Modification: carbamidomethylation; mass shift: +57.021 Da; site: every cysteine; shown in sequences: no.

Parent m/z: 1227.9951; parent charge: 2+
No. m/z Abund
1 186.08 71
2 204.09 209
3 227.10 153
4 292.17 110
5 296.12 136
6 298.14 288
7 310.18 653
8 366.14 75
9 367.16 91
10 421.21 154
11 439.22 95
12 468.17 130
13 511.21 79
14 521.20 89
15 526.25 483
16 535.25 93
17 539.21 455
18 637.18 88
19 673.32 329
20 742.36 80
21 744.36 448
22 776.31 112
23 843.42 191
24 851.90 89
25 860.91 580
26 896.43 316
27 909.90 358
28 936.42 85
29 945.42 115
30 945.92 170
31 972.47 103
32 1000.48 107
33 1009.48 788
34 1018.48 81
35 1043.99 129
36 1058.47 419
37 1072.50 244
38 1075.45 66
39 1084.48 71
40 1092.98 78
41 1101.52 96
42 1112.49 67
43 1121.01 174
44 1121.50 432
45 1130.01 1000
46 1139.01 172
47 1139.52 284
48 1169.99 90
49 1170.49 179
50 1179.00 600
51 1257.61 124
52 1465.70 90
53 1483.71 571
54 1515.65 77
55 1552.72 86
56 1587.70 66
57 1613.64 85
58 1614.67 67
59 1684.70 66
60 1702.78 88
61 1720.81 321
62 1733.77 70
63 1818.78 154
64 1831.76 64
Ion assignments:
310.18  y2
439.22  y3
526.25  y4
673.32  y5
744.36  y6
843.42  y7
972.47  y8
1101.52  y9
1257.61  y10
1483.71  y12
742.36  y12(2+)
1818.78  y15
909.90  y15(2+)
945.42  y16(2+)
1058.47  y18(2+)
637.18  b6
292.17  y2-H2O
421.21  y3-H2O
1084.48  y9-NH3
1465.70  y12-H2O
1552.72  y13-H3PO4
1720.81  y15-H3PO4
860.91  y15-H3PO4(2+)
896.43  y16-H3PO4(2+)
936.42  y16-H2O(2+)
1009.48  y18-H3PO4(2+)
1092.98  y19-H3PO4(2+)
468.17  b5-H3PO4
539.21  b6-H3PO4
1613.64  b15-H3PO4
1684.70  b16-H3PO4
1831.76  b17-H3PO4
1179.00  precursor-H3PO4(2+)
227.10  int PE
298.14  int PEA
945.92  y16(2+) M+1
Interpretation: DGS(ph)PEAPAS(ph)PEREEVAFSEYK (high, 99%)
Elemental formula: C99H149N25O44P2 | Monoisotopic mass: 2453.9665 Da | Precursor mass error: +3.7 ppm | Share of listed intensity explained: 67% | Neutral mass: 2453.976 Da | Stretches of unproven order: D1-S3, P4-E5, P7-S9, P10-E11, Y20-K21

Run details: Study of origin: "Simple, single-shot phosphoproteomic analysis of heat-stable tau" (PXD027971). Organisms in this study: Macaca mulatta and Rattus norvegicus. Experimental condition: material: dorsolateral prefrontal cortex; time: 19.5 years of age; age group: aged, low tau phosphorylation; extract: heat-stable fraction, TiO2 phosphopeptide enrichment. The proteins underwent trypsin digestion. Instrument of acquisition: Q Exactive.